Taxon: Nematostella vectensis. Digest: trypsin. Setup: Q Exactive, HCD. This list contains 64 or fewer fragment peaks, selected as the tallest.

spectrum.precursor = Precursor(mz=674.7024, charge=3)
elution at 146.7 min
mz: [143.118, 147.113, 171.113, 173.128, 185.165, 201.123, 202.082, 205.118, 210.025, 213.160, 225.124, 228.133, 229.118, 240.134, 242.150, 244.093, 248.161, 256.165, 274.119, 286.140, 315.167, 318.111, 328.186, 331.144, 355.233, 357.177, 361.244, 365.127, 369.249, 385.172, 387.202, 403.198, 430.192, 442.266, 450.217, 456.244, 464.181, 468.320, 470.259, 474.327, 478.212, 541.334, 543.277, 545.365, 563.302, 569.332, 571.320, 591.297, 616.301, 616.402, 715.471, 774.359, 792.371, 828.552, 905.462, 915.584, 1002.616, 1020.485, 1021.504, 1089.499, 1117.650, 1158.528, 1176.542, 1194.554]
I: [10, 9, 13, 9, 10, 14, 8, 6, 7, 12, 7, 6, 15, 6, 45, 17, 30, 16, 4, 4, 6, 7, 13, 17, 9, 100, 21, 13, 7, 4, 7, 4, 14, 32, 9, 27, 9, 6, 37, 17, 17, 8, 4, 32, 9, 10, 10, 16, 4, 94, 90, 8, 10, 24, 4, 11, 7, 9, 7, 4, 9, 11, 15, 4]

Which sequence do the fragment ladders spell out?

The 3+ precursor at m/z 674.7024 corresponds to a neutral mass of 2021.085 Da.

Stepping through the y ions from the C-terminus, beginning from water plus a proton (19.018):
y1 147.113: +128.095 = K
y2 248.161: +101.048 = T
y3 361.244: +113.083 = L/I
y4 474.327: +113.083 = L/I
y5 545.365: +71.038 = A
y6 616.402: +71.037 = A
y7 715.471: +99.069 = V
y8 828.552: +113.081 = L/I
y9 915.584: +87.032 = S
y10 1002.616: +87.032 = S
y11 1117.650: +115.034 = D
Gap between the last y ion and the whole peptide (MH+): 904.44 = residues left unassigned

Series: b; read from: N-terminus; start: a proton (1.007):
b2 171.113: +170.106 = maybe A + V, or G + L/I; order not shown
b3 331.144: +160.031 = C(+57.02)
b4 478.212: +147.068 = F
b5 591.297: +113.085 = L/I
b 792.371: +201.074 = maybe N + S; order not shown
b 905.462: +113.091 = L/I
b 1020.485: +115.023 = D
b 1194.554: +174.069 = a mass that would fit S + S

What the steps support is [gap 170.106]C[Carbamidomethyl]FL[gap 201.074]LDSSLVAALLTK; they leave the rest open. Each L may be isoleucine.

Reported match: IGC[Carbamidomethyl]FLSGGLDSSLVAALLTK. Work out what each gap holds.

IG weighs 170.106, for the gap of 170.106.
SGG weighs 201.075, for the gap of 201.074.
Calculated mass 2021.087 Da; observed 2021.085 Da.

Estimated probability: 99%
Assigned peaks: 616.402 = y6; 715.471 = y7; 242.150 = int VAA; 545.365 = y5; 248.161 = y2; 828.552 = y8; 361.244 = y3; 478.212 = b4; 474.327 = y4; 331.144 = b3; 591.297 = b5; 256.165 = int AAL; 1176.542 = b12-H2O; 229.118 = int LD; 201.123 = int LS; 171.113 = b2; 365.127 = int GC[Carbamidomethyl]F; 213.160 = int LV; 915.584 = y9; 792.371 = b8; 185.165 = int LV-CO; 143.118 = a2; 147.113 = y1; 563.302 = a5; 1020.485 = b10; 173.128 = int LS-CO; 355.233 = int LVAA; 1117.650 = y11; 450.217 = a4; 774.359 = b8-H2O; 202.082 = int SGG; 1002.616 = y10; 369.249 = int AALL; 315.167 = int LSGG; 228.133 = int GGL; 905.462 = b9; 1089.499 = b11-H2O; 286.140 = int GLD; 1194.554 = b12